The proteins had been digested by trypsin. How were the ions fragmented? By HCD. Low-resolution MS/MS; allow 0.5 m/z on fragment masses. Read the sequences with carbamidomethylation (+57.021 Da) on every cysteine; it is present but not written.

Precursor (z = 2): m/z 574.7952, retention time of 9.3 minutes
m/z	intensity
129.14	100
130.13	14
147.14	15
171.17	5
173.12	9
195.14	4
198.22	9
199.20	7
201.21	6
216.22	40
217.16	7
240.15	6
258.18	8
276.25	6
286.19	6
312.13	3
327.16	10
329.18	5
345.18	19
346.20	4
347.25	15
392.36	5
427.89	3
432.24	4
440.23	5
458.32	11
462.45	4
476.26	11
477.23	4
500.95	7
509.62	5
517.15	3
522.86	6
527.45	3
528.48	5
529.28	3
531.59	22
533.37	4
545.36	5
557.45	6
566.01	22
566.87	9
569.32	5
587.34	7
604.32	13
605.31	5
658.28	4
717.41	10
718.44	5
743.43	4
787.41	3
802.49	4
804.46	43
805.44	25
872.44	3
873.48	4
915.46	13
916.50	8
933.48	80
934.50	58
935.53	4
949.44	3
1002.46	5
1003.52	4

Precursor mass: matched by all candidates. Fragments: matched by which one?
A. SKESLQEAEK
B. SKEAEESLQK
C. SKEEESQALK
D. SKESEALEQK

Pick A, SKESLQEAEK. b and y ions matched in the spectrum: 16 for A, 9 for B, 7 for C and 10 for D.

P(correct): 99%
Peak annotations:
129.14	y1-H2O
147.14	y1
198.22	b2-H2O
216.22	b2
258.18	y2-H2O
276.25	y2
327.16	b3-H2O
329.18	y3-H2O
345.18	b3
347.25	y3
432.24	b4
458.32	y4-H2O or y8-H2O(2+)
476.26	y4
477.23	y4 isotope
531.59	y9(2+)
545.36	b5
566.01	p-H2O(2+)
587.34	y5-NH3
604.32	y5
605.31	y5 isotope
717.41	y6
718.44	y6 isotope
787.41	y7-NH3
802.49	b7
804.46	y7
805.44	y7 isotope
873.48	b8
915.46	y8-H2O
933.48	y8
934.50	y8 isotope
1002.46	b9
1003.52	b9 isotope